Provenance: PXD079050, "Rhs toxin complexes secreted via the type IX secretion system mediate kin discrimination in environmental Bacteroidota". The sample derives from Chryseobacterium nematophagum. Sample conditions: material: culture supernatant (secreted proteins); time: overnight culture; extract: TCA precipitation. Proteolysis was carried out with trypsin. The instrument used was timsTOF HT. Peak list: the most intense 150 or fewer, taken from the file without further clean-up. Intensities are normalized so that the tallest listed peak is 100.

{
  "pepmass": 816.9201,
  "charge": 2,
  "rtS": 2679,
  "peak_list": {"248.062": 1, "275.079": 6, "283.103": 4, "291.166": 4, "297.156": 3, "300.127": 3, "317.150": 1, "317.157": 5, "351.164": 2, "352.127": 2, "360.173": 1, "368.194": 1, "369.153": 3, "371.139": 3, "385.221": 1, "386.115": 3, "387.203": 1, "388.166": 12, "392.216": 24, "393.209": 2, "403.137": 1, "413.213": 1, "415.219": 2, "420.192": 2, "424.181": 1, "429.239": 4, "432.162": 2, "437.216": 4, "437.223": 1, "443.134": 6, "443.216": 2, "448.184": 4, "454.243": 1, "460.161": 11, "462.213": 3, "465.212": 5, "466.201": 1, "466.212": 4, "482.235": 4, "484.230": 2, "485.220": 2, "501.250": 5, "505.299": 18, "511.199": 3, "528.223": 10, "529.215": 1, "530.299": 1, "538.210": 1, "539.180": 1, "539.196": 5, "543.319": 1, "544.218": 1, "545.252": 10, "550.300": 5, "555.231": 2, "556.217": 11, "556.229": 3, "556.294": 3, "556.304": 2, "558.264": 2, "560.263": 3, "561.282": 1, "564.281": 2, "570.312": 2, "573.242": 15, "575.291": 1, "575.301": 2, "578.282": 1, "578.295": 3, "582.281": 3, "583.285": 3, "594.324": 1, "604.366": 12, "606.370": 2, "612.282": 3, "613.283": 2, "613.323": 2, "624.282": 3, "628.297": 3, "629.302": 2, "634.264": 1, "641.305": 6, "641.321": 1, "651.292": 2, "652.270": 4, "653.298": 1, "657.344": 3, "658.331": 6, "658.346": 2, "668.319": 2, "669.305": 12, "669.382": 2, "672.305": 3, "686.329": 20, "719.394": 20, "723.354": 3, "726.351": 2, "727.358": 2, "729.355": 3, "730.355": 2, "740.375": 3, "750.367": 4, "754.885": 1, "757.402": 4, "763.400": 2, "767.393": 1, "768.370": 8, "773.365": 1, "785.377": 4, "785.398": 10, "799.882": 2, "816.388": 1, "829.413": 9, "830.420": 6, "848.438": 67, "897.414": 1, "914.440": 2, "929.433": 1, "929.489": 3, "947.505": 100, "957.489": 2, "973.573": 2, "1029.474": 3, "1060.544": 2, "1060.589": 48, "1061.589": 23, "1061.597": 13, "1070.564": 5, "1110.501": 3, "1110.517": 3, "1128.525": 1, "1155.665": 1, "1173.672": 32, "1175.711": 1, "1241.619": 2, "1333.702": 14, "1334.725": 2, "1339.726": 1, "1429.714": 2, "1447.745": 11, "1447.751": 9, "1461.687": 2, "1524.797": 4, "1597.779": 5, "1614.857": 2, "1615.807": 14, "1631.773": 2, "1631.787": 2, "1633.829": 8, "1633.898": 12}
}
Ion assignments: 291.166 is y3 +SGK, 392.216 is y4 +T, 505.299 is y5 +I, 604.366 is y6 +V, 719.394 is y7 +D, 848.438 is y8 +E, 947.505 is y9 +V, 1060.589 is y10 +L, 1173.672 is y11 +L, 1333.702 is y12 +C[Carbamidomethyl], 1447.745 is y13 +N, 300.127 is b3 +GQN, 460.161 is b4 +C[Carbamidomethyl], 573.242 is b5 +L, 686.329 is b6 +L, 785.398 is b7 +V, 914.440 is b8 +E, 1029.474 is b9 +D, 1128.525 is b10 +V, 1241.619 is b11 +I, 929.489 is y9-H2O, 1155.665 is y11-H2O, 283.103 is b3-NH3, 443.134 is b4-NH3, 555.231 is b5-H2O, 556.217 is b5-NH3, 668.319 is b6-H2O, 669.305 is b6-NH3, 767.393 is b7-H2O, 768.370 is b7-NH3, 897.414 is b8-NH3, 1110.517 is b10-H2O, 545.252 is a5, 658.331 is a6, 757.402 is a7, 275.079 is int NC[Carbamidomethyl], 387.203 is int C[Carbamidomethyl]LL, 388.166 is int NC[Carbamidomethyl]L, 403.137 is int QNC[Carbamidomethyl], 443.216 is int VEDV, 501.250 is int NC[Carbamidomethyl]LL, 1061.589 is y10 M+1, 1061.597 is y10 M+1
Likeliest peptide: GQNC[Carbamidomethyl]LLVEDVITSGK (confident)
Modifications: carbamidomethylation on C4 | Share of listed intensity explained: 65% | Cleavages seen: 11 of 14 | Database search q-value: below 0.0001 | From protein: Orotate phosphoribosyltransferase (pyrE, A0A3M7L7F2) | Location: 110-124 | Species: Chryseobacterium nematophagum | Neutral mass: 1631.826 Da | Residues whose order the peaks leave open: G1-Q2, S13-K15